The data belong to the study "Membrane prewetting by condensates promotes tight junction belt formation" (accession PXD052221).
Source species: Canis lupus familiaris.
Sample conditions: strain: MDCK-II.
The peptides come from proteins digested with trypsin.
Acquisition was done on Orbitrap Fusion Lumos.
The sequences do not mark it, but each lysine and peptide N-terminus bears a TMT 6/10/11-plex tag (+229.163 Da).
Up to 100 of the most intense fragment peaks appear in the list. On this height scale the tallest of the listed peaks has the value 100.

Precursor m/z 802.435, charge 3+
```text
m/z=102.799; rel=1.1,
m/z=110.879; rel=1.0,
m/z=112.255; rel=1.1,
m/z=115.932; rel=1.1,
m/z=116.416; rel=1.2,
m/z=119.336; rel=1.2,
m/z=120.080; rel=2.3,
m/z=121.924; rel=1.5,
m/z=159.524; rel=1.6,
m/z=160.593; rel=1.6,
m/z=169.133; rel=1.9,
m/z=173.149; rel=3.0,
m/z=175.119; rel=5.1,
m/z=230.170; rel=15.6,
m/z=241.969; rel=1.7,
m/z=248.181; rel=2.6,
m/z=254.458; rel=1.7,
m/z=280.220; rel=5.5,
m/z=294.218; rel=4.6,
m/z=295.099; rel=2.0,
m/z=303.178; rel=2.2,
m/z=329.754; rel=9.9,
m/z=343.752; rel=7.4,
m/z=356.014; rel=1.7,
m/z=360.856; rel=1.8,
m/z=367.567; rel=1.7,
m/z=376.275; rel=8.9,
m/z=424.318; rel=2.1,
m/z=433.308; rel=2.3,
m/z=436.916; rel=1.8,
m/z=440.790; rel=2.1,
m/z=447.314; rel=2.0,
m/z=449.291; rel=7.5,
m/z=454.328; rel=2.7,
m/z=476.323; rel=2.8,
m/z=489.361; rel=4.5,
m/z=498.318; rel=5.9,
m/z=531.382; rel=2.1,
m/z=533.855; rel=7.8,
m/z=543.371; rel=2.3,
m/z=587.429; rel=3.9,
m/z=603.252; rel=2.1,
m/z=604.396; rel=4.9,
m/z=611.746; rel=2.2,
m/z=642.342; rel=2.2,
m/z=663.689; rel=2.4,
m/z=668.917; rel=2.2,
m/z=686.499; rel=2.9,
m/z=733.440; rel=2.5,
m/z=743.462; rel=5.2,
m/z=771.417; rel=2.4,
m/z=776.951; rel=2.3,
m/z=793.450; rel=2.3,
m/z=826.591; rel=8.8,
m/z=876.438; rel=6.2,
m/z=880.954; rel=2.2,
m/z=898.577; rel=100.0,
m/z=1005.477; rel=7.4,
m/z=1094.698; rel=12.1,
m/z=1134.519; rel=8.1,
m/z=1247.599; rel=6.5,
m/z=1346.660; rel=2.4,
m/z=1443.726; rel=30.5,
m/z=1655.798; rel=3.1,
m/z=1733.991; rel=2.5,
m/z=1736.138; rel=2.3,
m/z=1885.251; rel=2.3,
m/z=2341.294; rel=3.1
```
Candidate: KVPDPVLEESFQQM(+15.99)QR [99%]
Modified residues: oxidation on M14
Elemental formula: C100[13C]8H175N25[15N]2O32S
Matched intensity: 64%
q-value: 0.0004
Measured neutral mass: 2404.283 Da
Order taken from the database: P3-D4, F11-M14
Matched peaks: imm. F = 120.080, y1 = 175.119, whole tag = 230.170, b1++ = 294.218, y2 = 303.178, b2++ = 343.752, b4-H2O++ = 440.790, b5++ = 498.318, b1 = 587.429, b7++ = 604.396, b8++ = 668.917, b2 = 686.499, b9++ = 733.440, b10++ = 776.951, y7-CH4SO = 876.438, b4 = 898.577, y8-CH4SO = 1005.477, b6 = 1094.698, y9-CH4SO = 1134.519, y10-CH4SO = 1247.599, y12-CH4SO = 1443.726, y14-CH4SO = 1655.798